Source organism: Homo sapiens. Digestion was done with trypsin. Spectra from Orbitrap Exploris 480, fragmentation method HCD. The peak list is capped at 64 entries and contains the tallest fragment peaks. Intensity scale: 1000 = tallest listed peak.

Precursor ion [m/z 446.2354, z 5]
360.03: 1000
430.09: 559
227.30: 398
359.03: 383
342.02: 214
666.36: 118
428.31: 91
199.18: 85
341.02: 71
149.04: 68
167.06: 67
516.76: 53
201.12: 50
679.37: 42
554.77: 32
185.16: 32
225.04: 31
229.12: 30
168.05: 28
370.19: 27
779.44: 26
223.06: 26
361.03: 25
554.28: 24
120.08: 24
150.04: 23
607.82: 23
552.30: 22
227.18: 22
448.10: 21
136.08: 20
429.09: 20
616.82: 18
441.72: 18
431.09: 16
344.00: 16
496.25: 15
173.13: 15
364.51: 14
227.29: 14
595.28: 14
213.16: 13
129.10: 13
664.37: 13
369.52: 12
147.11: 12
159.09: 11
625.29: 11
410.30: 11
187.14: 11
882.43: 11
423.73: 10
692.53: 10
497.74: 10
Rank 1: AVRVPGHEEGVTISGLEPDHK
Match confidence: 90%
Bond coverage: 7 of 20
From protein: Tenascin-X (TNXB, P22105)
Organism: Homo sapiens
Precursor neutral mass: 2226.141 Da
Interpreted peaks: 147.11: y1, 496.25: y4, 625.29: y5, 882.43: y8, 441.72: y8++, 423.73: b8++, 516.76: b10++, 616.82: b12++, 129.10: y1-H2O, 607.82: b12-H2O++